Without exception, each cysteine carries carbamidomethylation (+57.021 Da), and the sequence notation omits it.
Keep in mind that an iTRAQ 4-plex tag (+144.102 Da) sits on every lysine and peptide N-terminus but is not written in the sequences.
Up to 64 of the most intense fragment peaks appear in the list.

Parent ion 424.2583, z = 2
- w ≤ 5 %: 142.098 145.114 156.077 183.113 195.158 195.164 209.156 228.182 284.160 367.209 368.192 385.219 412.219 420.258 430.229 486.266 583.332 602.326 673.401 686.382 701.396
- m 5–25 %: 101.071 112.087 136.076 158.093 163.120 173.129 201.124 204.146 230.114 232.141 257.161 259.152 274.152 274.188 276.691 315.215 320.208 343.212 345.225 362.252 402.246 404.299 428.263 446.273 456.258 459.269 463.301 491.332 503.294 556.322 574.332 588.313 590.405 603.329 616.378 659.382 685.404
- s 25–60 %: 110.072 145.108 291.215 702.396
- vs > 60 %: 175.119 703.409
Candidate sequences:
1. SLTGLGR - high
Protein match: Prickle planar cell polarity protein 2 (Prickle2, A7YQ68)
Protein's organism: Mus musculus
Neutral mass: 846.502 Da
Residues the ladder does not order: none
Fragment ions: 175.119 y1, 402.246 y4, 232.141 b1, 345.225 b2, 446.273 b3, 503.294 b4, 616.378 b5, 673.401 b6, 158.093 y1-17, 385.219 y4-17, 486.266 y5-17, 428.263 b3-18, 204.146 a1, 112.087 immonium R-17, 145.108 whole tag

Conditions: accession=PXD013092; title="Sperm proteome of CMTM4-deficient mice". The sample originates from Mus musculus. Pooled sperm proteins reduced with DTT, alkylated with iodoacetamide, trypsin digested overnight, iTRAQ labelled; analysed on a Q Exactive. Conditions of this sample: material: sperm; itraq mix: Cmtm4 knockout and wild type. The digesting enzyme was trypsin. These spectra were measured on Q Exactive.